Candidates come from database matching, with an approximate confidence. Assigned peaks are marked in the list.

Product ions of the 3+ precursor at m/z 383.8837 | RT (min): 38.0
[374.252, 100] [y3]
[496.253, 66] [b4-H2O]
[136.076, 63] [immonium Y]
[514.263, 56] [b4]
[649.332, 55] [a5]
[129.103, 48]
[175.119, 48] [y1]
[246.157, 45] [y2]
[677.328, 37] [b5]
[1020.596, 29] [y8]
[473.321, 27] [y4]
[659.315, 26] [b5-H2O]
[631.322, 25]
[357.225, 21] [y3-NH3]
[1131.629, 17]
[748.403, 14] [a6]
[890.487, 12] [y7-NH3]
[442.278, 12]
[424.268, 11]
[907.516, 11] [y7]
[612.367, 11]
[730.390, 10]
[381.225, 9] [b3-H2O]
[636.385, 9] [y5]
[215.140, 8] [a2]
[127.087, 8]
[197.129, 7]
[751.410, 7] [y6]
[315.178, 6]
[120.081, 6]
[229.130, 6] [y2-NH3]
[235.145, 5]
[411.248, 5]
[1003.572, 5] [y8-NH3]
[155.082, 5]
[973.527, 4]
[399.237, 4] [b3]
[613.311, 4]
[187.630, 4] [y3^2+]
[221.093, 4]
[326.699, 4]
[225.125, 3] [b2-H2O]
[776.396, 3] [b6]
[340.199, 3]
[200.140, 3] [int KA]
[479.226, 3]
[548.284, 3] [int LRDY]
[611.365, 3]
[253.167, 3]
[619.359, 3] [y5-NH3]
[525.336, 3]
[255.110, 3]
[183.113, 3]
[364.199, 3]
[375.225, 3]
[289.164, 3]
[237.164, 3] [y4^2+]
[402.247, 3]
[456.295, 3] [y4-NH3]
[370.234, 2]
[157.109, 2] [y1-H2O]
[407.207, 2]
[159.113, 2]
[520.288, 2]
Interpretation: ELRDYVKAR (0.99)
Modifications: none | Molecular formula: C50H84N16O15 | Calculated mass: 1148.6302 Da | Precursor mass error: -0.8 ppm | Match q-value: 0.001 | Source protein: Cytoplasmic dynein 1 heavy chain 1 (DYNC1H1, Q14204) | Residues: 2888-2896

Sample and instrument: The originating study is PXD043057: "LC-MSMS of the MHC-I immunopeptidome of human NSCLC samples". The sample under study is from Homo sapiens. Recorded for this sample: material: lung tumor tissue; clinical group: non-small cell lung carcinoma; extract: MHC class I immunoprecipitation (W6/32), eluted peptides. Keep in mind that nobody digested this sample with a protease before measuring it. Note that the instrument was orbitrap.